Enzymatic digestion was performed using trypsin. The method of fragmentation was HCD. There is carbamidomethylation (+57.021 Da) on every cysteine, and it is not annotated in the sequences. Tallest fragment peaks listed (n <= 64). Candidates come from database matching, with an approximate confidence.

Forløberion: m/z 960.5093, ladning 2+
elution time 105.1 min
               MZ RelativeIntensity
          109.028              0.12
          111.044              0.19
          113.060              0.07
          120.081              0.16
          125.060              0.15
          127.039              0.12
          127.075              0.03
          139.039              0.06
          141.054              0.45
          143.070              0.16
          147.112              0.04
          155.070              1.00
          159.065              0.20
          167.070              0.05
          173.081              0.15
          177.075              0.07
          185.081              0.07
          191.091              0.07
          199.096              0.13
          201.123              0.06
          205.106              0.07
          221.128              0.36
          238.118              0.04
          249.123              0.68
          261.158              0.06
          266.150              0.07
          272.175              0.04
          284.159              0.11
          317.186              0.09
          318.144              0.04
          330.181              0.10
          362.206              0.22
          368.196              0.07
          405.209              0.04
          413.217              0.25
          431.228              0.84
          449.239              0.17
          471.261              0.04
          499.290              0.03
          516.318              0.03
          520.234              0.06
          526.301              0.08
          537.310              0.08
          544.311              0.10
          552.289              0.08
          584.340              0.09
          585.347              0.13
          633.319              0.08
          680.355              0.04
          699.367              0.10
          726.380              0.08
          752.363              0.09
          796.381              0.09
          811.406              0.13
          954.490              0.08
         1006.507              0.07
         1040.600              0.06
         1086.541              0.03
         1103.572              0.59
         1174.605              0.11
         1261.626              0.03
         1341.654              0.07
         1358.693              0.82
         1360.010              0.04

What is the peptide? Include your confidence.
{"TFLSIPSAPPLYLDSGNK": "99%"}

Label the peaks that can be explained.
b4-H2O (431.228), y13 (1358.693), b2 (249.123), y10 (1103.572), a2 (221.128), b3 (362.206), b4 (449.239), imm(F) (120.081), y11 (1174.605), b5-H2O (544.311), internal PPLYLD (699.367), y7 (796.381), internal PPLYL (584.340), y10++ (552.289), y6 (633.319), internal APP (266.150), y13-NH3 (1341.654), y5 (520.234), y2 (261.158), internal LS (201.123), y1 (147.112), y4 (405.209), internal PPLY (471.261), y10-NH3 (1086.541)